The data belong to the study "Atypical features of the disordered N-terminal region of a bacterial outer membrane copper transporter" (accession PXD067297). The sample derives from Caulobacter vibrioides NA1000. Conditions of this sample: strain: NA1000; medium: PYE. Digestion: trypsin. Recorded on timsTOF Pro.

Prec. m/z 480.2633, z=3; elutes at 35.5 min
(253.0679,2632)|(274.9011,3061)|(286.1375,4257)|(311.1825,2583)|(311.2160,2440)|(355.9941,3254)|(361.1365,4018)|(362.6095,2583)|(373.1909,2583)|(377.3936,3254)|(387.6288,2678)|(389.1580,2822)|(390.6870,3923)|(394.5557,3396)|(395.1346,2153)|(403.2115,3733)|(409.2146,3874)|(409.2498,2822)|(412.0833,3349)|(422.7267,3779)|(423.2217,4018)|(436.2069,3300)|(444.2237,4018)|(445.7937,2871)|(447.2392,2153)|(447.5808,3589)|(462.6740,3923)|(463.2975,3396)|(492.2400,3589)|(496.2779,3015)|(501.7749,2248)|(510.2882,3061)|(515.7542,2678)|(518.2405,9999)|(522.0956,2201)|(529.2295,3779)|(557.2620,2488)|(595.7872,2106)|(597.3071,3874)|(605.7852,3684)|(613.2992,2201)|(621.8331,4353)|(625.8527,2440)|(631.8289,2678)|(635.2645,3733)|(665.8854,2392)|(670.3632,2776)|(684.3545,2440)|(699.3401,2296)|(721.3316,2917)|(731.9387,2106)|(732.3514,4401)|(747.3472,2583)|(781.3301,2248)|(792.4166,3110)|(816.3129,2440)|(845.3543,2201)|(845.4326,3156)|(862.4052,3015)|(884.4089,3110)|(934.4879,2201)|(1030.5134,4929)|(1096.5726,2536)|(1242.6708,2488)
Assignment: VPLVADIHFHYK
Match probability: 0.90
Modified residues: none; Formula: C70H103N17O16; Monoisotopic mass: 1437.7769 Da; Share of listed intensity explained: 11%; Bond coverage: 5 of 11; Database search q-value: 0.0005; Protein match: 4-hydroxy-3-methylbut-2-en-1-yl diphosphate synthase (flavodoxin) (ispG, Q9A9W0); Residues: 88-99; Observed mass: 1437.768 Da
Interpreted peaks: 447.2392 is y3+ | 422.7267 is y6++ | 1030.5134 is y8+ | 515.7542 is y8++ | 1242.6708 is y10+ | 621.8331 is y10++ | 670.3632 is y11++